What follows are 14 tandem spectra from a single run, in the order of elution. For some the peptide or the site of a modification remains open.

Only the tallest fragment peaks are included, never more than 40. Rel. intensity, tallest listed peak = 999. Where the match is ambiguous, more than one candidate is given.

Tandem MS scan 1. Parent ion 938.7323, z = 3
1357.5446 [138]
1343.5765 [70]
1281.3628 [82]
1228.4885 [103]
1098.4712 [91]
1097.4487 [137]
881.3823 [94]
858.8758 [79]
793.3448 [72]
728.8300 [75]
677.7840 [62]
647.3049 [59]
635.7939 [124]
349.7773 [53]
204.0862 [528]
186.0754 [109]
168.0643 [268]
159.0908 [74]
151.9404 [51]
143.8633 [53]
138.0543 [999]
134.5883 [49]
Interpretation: KTC(+57.02)RNPAC(+57.02)GPQWEMSEWSEC(+57.02)TAK isolated at M+1
Match confidence: tentative, 60%
Also possible: anything else (tentative, 40%)
Fragment ions: 159.09 (immonium W), 635.79 (b11++), 728.83 (b12++), 793.34 (b13++), 858.88 (b14++), 881.38 (y7), 1097.45 (y9), 1228.49 (y10), 1357.54 (y11)

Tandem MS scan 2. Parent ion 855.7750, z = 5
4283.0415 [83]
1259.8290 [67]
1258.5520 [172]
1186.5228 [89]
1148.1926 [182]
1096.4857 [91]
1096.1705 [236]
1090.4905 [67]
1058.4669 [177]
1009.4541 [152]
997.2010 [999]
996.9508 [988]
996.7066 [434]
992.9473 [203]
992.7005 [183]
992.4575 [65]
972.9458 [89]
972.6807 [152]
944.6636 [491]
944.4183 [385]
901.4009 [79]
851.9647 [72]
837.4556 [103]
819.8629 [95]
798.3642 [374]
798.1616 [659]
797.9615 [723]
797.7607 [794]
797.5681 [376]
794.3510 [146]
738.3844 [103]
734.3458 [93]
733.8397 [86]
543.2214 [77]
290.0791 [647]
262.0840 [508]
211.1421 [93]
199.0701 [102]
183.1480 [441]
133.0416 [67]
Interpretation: C(+57.02)EPIGC(+57.02)DGVLFSTHTLDKC(+57.02)GVC(+57.02)QGDGSSC(+57.02)THVTGNYRK isolated at M+2
Match confidence: tentative, 60%
Also possible: anything else (tentative, 40%)
Fragment ions: 133.04 (a1), 262.08 (a2), 290.08 (b2), 733.84 (y13++), 734.35 (y13++ 13C), 738.38 (y6), 819.86 (y15++), 837.46 (y7), 851.96 (parent-NH3^5), 1258.55 (y34+++)

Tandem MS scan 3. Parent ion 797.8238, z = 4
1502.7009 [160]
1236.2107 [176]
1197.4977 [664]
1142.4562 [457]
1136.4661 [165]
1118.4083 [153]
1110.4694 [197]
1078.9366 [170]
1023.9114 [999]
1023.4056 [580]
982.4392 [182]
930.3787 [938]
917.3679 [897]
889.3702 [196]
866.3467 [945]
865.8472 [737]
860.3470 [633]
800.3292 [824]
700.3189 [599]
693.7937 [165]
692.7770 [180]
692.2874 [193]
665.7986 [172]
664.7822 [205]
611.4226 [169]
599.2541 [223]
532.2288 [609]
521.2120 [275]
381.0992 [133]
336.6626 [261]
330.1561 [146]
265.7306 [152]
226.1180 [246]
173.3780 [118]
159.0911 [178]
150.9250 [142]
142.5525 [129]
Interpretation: TC(+57.02)RNPAC(+57.02)GPQWEMSEWSEC(+57.02)TAKC(+57.02)GER isolated at M+1
Match confidence: fairly confident, 90%
Mods: carbamidomethylation on C2, carbamidomethylation on C7, carbamidomethylation on C19 and carbamidomethylation on C23
Chemical formula: C128H195N41O45S5
Bonds covered: 12 of 25
Residues whose order the peaks leave open: T1-N4, P5-A6, P9-Q10, S14-E15, E18-K22, C23-R26
Fragment ions: 159.09 (immonium W), 226.12 (internal PQ), 521.21 (y4), 532.23 (b4), 599.25 (y10++), 664.78 (b11++), 692.29 (y11++), 700.32 (b6), 800.33 (y13++), 860.35 (b7), 865.85 (y14++), 866.35 (y14++ 13C), 889.37 (a8), 917.37 (b8), 930.38 (y15++), 1023.41 (y16++), 1023.91 (y16++ 13C), 1110.47 (y9), 1197.50 (y10)

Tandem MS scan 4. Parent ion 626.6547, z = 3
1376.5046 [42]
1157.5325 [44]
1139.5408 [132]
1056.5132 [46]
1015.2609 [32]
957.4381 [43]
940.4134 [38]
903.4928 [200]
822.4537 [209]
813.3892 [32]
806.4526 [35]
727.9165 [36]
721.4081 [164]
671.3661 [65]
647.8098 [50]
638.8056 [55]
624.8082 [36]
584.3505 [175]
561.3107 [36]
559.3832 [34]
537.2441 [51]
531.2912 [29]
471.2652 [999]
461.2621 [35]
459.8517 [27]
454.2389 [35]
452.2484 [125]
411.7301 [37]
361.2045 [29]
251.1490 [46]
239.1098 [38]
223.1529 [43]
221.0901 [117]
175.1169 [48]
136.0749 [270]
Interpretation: GN(+0.98)NHLGYSLVTHIPAGAR
Match confidence: tentative, 45%
Also possible: GNN(+0.98)HLGYSLVTHIPAGAR (tentative, 45%)
Fragment ions (best match): 136.07 (immonium Y), 175.12 (y1), 221.09 (internal GY), 223.15 (internal HL-CO), 251.15 (internal HL), 361.20 (y7++), 411.73 (y8++), 454.24 (y5-NH3), 461.26 (y9++), 471.27 (y5), 531.29 (y15+++), 537.24 (b5), 584.35 (y6), 638.81 (b12-H2O++), 647.81 (b12++), 671.37 (y13++), 721.41 (y7), 727.92 (y14++), 822.45 (y8), 940.41 (b9-NH3), 957.44 (b9), 1056.51 (b10), 1139.54 (b11-H2O)

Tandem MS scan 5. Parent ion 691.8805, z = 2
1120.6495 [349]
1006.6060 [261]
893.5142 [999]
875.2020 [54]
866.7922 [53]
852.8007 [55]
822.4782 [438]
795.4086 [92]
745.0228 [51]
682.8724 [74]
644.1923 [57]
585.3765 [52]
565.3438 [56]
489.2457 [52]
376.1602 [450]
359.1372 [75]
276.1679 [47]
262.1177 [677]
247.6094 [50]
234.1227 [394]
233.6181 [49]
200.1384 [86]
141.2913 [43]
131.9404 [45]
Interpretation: NFNIAGTVVKYR isolated at M+1
Match confidence: fairly confident, 90%
Mods: none
Chemical formula: C63H100N18O17
Bonds covered: 5 of 11
Residues whose order the peaks leave open: N1-F2, G6-V8, V9-R12
Fragment ions: 234.12 (a2), 262.12 (b2), 359.14 (b3-NH3), 376.16 (b3), 489.25 (b4), 565.34 (y4), 682.87 (parent-NH3++), 822.48 (y7), 893.51 (y8), 1006.61 (y9), 1120.65 (y10)

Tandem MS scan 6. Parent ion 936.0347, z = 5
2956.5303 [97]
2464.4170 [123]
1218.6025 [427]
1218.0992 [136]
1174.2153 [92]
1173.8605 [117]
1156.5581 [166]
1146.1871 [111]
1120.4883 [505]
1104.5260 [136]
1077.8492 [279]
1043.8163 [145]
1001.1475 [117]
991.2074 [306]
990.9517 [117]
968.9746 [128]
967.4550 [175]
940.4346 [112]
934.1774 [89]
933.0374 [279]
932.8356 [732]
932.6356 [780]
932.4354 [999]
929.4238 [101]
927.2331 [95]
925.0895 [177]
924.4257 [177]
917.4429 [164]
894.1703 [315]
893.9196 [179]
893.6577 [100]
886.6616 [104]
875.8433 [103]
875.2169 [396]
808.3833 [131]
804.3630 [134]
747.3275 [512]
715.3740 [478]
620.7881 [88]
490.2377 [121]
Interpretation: TSDGRVVPESQC(+57.02)QTETKPLAIHPC(+57.02)GDKNC(+57.02)PAHWLAQDWER isolated at M+2
Match confidence: tentative, 60%
Also possible: anything else (tentative, 40%)
Fragment ions: 490.24 (y3), 620.79 (y9++), 715.37 (b7), 747.33 (y18+++), 804.36 (y6), 917.44 (y7), 924.43 (y23+++), 1043.82 (y26+++), 1120.49 (y18++), 1156.56 (b11), 1218.10 (b22++), 1218.60 (b22++ 13C)

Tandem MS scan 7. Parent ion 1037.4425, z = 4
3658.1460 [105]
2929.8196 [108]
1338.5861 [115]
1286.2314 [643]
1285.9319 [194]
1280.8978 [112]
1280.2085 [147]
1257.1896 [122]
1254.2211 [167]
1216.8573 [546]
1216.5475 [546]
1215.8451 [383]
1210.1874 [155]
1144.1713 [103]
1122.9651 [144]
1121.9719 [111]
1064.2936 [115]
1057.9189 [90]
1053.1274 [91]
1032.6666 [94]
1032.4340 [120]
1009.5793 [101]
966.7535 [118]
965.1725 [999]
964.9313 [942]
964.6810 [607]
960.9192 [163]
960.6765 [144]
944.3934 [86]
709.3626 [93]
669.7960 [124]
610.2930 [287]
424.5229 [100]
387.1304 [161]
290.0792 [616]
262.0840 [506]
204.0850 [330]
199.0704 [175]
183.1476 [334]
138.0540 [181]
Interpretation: C(+57.02)EPIGC(+57.02)DGVLFSTHTLDKC(+57.02)GVC(+57.02)QGDGSSC(+57.02)THVTGNYR isolated at M+2
Match confidence: fairly confident, 90%
Mods: carbamidomethylation on C1, carbamidomethylation on C6, carbamidomethylation on C19, carbamidomethylation on C22 and carbamidomethylation on C29
Chemical formula: C168H262N52O61S5
Bonds covered: 9 of 36
Residues whose order the peaks leave open: C1-E2, G5-V9, L10-D17, C19-D25, G26-H31, T33-R37
Fragment ions: 262.08 (a2), 290.08 (b2), 387.13 (b3), 610.29 (y5), 669.80 (y12++), 709.36 (y6), 964.68 (y35++++), 964.93 (y35++++ 13C), 1032.43 (parent-H2O++++), 1053.13 (y28+++), 1057.92 (y19++), 1121.97 (y20++), 1215.85 (y33+++), 1338.59 (y12)

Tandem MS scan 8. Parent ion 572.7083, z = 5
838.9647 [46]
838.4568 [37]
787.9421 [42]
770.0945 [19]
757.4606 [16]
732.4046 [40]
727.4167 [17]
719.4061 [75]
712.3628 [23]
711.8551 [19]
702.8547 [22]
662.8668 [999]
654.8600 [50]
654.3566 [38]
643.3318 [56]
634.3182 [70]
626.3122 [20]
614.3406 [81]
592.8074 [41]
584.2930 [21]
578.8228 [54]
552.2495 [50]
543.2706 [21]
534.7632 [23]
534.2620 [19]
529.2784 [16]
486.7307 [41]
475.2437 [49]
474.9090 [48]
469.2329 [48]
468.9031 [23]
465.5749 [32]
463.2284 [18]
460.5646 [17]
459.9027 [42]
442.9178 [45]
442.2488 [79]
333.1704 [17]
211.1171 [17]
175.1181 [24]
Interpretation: KGNN(+0.98)HLGYSLVTHIPAGARDIQIVER
Match confidence: tentative, 45%
Also possible: KGN(+0.98)NHLGYSLVTHIPAGARDIQIVER (tentative, 40%); anything else (doubtful, 15%)
Fragment ions (best match): 175.12 (y1), 333.17 (b6++), 442.25 (y12+++), 474.91 (b13+++), 475.24 (b13+++ 13C), 486.73 (b9++), 534.26 (b10-H2O++), 534.76 (b10-NH3++), 543.27 (b10++), 552.25 (b5), 578.82 (y10++), 584.29 (b11-NH3++), 592.81 (b11++), 614.34 (y11++), 634.32 (b12-H2O++), 643.33 (b12++), 654.36 (y12-NH3++), 654.86 (y12-NH3++ 13C), 662.87 (y12++), 702.85 (b13-H2O++), 711.86 (b13++), 712.36 (b13++ 13C), 719.41 (y13++), 732.40 (y20+++), 757.46 (y6), 770.09 (y21+++), 787.94 (y14++), 838.46 (y15++), 838.96 (y15++ 13C)

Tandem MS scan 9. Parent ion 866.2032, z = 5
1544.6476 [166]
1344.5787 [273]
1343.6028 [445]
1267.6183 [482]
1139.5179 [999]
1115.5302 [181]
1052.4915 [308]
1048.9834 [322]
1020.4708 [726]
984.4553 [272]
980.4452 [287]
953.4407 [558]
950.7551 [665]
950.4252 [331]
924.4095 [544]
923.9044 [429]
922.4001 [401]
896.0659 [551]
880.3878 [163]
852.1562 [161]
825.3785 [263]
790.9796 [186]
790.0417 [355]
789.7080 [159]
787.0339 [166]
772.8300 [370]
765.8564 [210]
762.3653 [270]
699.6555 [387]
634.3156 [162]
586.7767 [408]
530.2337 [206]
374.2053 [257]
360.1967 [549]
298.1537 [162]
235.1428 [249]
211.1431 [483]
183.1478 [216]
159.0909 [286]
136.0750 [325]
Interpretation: VYDGRAYQWKPLYPDDYVHISSKPC(+57.02)DLHC(+57.02)STVDGQR isolated at M+1
Match confidence: fairly confident, 90%
Mods: carbamidomethylation on C25 and carbamidomethylation on C29
Chemical formula: C191H281N53O59S2
Bonds covered: 17 of 35
Residues whose order the peaks leave open: V1-Y7, P11-L12, P14-D16, Y17-V18, S22-K23, P24-D26, S30-D33, G34-R36
Fragment ions: 136.08 (immonium Y), 159.09 (immonium W), 183.15 (internal PL-CO), 211.14 (internal PL), 235.14 (a2), 360.20 (y3), 374.21 (internal PLY), 530.23 (y9++), 586.78 (y10++), 634.32 (b10++), 699.66 (y18+++), 762.37 (y7), 772.83 (y13++), 787.03 (y20+++), 789.71 (b19+++), 790.04 (b19+++ 13C), 825.38 (b7), 880.39 (y15++), 896.07 (y23+++), 922.40 (y8), 923.90 (y16++), 924.41 (y16++ 13C), 950.43 (y24+++), 950.76 (y24+++ 13C), 953.44 (b8), 980.45 (y17++), 984.46 (b16++), 1020.47 (y26+++), 1048.98 (y18++), 1115.53 (b18++), 1139.52 (b9), 1267.62 (b10), 1343.60 (y23++), 1544.65 (y13)

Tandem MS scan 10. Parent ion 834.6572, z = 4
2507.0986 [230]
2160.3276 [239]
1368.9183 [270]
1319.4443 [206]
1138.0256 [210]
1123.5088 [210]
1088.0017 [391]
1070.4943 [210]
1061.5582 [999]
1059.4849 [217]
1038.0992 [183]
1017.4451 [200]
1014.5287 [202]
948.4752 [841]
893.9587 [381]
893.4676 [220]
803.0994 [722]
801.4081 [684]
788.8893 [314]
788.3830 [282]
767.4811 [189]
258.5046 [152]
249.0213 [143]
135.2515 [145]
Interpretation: LTDLRGVC(+57.02)VSGKC(+57.02)EPIGC(+57.02)DGVLFSTHTLDK isolated at M+1
Match confidence: fairly confident, 90%
Mods: carbamidomethylation on C8, carbamidomethylation on C13 and carbamidomethylation on C18
Chemical formula: C141H232N40O47S3
Bonds covered: 7 of 29
Residues whose order the peaks leave open: L1-V9, S10-E14, P15-D19, S24-K30
Fragment ions: 788.38 (b14++), 788.89 (b14++ 13C), 801.41 (y7), 948.48 (y8), 1014.53 (b9), 1059.48 (b19++), 1061.56 (y9), 1088.00 (b20++)

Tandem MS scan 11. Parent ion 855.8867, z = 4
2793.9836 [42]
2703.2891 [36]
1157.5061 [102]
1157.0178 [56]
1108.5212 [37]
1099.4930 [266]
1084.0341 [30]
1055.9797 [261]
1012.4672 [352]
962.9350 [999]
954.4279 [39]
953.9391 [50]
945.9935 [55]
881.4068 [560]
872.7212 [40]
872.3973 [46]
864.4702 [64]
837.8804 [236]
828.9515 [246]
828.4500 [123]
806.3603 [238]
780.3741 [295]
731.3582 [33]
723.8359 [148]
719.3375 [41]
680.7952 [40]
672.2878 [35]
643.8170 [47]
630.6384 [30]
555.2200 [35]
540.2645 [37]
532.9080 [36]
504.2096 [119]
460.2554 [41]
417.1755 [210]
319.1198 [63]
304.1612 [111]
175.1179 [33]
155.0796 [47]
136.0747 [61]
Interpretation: C(+57.02)WKMLSPGFDSSVYSDLC(+57.02)EATEAVRPEER isolated at M+1
Match confidence: confident, 99%
Mods: carbamidomethylation on C1 and carbamidomethylation on C18
Chemical formula: C146H223N39O50S3
Bonds covered: 14 of 28
Residues whose order the peaks leave open: C1-L5, P7-F9, E19-E27
Fragment ions: 136.07 (immonium Y), 155.08 (internal PG), 175.12 (y1), 304.16 (y2), 319.12 (a2), 417.18 (internal PGFD), 460.26 (internal KMLS), 504.21 (internal PGFDS), 643.82 (y11++), 719.34 (b5), 723.84 (y12++), 780.37 (y13++), 806.36 (b6), 837.88 (y14++), 872.40 (y15-H2O++), 881.41 (y15++), 953.94 (y16-H2O++), 954.43 (y16-NH3++), 962.94 (y16++), 1012.47 (y17++), 1055.98 (y18++), 1099.49 (y19++), 1157.02 (y20++)

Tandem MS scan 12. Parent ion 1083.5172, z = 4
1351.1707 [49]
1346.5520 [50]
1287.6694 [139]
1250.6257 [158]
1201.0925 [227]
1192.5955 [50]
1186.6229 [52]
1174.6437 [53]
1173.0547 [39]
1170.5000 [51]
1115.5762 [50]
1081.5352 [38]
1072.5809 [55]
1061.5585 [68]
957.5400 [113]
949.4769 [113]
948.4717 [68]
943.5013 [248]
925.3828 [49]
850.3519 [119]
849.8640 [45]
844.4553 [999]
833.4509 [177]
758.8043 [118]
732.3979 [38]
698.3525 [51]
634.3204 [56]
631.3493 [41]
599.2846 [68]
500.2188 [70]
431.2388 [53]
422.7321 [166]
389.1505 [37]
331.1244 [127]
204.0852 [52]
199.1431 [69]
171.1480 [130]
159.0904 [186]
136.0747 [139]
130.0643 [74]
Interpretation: M(+15.99)SDEIVHNLDGC(+57.02)EISLVGDDLDPERESLLLDTTSLQQR isolated at M+2
Match confidence: fairly confident, 90%
Mods: oxidation on M1 and carbamidomethylation on C12
Chemical formula: C179H294N50O70S2
Bonds covered: 12 of 37
Residues whose order the peaks leave open: M1-D10, G11-E13, I14-L16, G18-D22, P23-L28, S34-L35, Q36-R38
Fragment ions: 431.24 (y3), 631.35 (y5), 732.40 (y6), 758.80 (b13++), 833.45 (y7), 849.86 (b15-H2O++), 850.35 (b15-NH3++), 943.50 (y16++), 948.47 (y8), 949.48 (y8 13C), 1061.56 (y9), 1170.50 (b10), 1174.64 (y10), 1201.09 (y21++), 1250.63 (y22++)

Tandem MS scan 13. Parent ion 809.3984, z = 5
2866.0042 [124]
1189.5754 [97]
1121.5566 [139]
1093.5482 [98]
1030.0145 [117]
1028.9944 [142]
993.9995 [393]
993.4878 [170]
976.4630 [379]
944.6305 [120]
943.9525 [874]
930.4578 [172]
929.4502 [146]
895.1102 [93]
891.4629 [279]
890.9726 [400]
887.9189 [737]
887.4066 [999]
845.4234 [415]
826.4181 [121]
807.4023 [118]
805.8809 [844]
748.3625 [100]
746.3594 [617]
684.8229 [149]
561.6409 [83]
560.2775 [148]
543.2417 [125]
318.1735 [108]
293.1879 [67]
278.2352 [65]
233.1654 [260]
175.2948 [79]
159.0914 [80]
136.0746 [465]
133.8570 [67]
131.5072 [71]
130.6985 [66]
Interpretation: YRRPMDVYETGIEYIVAQGPTNQGLNVMVWNQNGK isolated at M+2
Match confidence: fairly confident, 90%
Mods: none
Chemical formula: C178H274N50O54S2
Bonds covered: 13 of 34
Residues whose order the peaks leave open: Y1-G11, I12-E13, Q18-G19, P20-L25, N26-V27, N31-Q32, N33-K35
Fragment ions: 136.07 (immonium Y), 159.09 (immonium W), 318.17 (y3), 543.24 (y5-NH3), 560.28 (y5), 684.82 (b11++), 746.36 (y6), 805.88 (b13++), 845.42 (y7), 887.41 (b14++), 943.95 (b15++), 976.46 (y8), 993.49 (b16++), 1028.99 (b17++), 1121.56 (b19++), 1189.58 (y10)

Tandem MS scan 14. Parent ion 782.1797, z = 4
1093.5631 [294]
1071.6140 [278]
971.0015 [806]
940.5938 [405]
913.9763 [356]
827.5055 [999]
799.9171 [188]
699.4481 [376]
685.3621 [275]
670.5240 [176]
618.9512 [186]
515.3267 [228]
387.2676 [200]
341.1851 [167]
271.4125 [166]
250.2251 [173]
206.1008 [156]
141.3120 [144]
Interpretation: QIRAEKPLFSSNPELDNLMIQAIQVLR isolated at M+2
Match confidence: tentative, 50%
Also possible: QIRAEKPLFSSN(+0.98)PELDNLMIQAIQVLR isolated at M+1 (doubtful, 5%); anything else (tentative, 45%)
Fragment ions (best match): 387.27 (y3), 515.33 (y4), 699.45 (y6), 827.51 (y7), 940.59 (y8), 1071.61 (y9)

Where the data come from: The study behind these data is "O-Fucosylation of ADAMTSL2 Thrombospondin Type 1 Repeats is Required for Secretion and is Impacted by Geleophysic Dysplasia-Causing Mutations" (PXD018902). The sample was sourced from Mus musculus. Recorded for this sample: strain: HEK293T (expression host); material: purified recombinant ADAMTSL2-Myc-6xHis protein. Protease used: trypsin. Fragmentation: HCD; instrument: Q Exactive.